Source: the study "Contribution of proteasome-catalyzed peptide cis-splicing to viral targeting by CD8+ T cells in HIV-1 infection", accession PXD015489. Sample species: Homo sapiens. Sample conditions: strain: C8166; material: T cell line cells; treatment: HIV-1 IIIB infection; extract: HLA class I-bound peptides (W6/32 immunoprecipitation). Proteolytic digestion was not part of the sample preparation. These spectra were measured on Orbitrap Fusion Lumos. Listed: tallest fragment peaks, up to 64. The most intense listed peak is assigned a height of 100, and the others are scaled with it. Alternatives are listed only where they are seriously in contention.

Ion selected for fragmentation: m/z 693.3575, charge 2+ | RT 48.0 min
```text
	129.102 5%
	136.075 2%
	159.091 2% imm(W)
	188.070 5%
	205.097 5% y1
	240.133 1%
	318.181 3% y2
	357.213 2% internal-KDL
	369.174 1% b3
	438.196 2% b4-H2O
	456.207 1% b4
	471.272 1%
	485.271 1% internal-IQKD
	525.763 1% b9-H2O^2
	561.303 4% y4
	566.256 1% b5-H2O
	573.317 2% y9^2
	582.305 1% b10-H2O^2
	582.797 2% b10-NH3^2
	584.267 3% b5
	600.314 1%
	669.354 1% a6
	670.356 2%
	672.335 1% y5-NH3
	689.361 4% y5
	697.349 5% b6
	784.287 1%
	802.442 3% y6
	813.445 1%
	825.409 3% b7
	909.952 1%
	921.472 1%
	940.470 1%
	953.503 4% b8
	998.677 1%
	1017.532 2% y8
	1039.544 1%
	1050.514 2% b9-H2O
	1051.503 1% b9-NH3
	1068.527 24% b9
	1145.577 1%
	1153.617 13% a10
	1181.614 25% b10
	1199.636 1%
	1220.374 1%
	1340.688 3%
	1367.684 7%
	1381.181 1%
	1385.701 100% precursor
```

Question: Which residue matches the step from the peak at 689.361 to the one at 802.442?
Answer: Here the gap is 113.081, a match for leucine or isoleucine (L/I) with its residue mass of 113.084.

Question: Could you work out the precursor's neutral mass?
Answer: Applying (m/z − 1.00728) × 2 yields 1384.700 Da.

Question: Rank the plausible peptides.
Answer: (pyro)-QEKSQIQKDLW
Estimated probability: 99%
Competing matches: -

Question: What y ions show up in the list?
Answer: y1, y2, y4, y5, y6, y8 and y9.

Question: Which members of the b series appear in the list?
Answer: b3, b4, b5, b6, b7, b8, b9 and b10.

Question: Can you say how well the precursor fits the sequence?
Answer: The mass error is +1.3 ppm, as the calculated m/z is 693.3566.